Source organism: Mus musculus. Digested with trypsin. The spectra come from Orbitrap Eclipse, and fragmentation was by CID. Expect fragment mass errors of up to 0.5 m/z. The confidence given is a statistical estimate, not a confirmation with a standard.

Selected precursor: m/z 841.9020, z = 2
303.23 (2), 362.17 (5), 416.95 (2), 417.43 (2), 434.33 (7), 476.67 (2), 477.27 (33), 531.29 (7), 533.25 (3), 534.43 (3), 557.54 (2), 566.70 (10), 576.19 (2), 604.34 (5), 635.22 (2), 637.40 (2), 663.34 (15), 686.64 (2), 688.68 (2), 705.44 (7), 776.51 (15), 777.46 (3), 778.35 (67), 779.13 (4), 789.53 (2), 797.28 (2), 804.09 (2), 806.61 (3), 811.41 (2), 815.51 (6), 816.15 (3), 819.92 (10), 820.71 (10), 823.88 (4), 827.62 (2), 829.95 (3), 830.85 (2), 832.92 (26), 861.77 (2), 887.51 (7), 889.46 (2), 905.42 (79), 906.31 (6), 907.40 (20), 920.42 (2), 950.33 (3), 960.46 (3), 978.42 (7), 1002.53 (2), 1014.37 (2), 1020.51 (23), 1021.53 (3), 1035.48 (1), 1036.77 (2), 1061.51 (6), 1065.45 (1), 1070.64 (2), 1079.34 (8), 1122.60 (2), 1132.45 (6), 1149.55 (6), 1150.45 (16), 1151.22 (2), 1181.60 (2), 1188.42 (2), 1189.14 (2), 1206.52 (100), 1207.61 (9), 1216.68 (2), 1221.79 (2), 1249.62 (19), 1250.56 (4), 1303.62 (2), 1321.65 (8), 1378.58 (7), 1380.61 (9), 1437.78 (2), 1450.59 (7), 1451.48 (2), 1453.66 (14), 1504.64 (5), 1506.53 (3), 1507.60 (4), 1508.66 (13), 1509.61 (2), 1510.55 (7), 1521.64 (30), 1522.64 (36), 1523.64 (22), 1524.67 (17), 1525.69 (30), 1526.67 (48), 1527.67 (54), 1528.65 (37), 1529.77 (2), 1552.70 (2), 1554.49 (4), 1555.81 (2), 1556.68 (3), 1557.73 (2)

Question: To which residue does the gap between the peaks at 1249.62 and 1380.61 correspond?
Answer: The difference is 130.99, which corresponds to methionine (M), residue mass 131.04.

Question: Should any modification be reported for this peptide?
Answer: Yes. To be listed: a TMTpro tag on the N-terminus.

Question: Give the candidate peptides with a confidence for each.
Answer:
1. (tmtpro)-GDGEDEATAVMGAR: confident, 99%

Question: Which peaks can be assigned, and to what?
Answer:
362.17  b_1
434.33  y_4
477.27  b_2
533.25  y_5
534.43  b_3
604.34  y_6
663.34  b_4
705.44  y_7
776.51  y_8
777.46  y_8 M+1
778.35  b_5
832.92  prec-H2O²⁺
887.51  y_9-H2O
905.42  y_9
906.31  y_9 M+1
907.40  b_6
960.46  b_7-H2O
978.42  b_7
1020.51  y_10
1021.53  y_10 M+1
1061.51  b_8-H2O
1079.34  b_8
1149.55  y_11
1150.45  b_9
1206.52  y_12
1207.61  y_12 M+1
1249.62  b_10
1250.56  b_10 M+1
1303.62  y_13-H2O
1321.65  y_13
1380.61  b_11
1437.78  b_12
1508.66  b_13
1509.61  b_13 M+1

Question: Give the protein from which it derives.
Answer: Reticulon-1 (Rtn1, Q8K0T0), residues 26 to 39.

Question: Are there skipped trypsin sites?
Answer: No, none.

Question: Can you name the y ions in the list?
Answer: y4, y5, y6, y7, y8, y9, y10, y11, y12 and y13.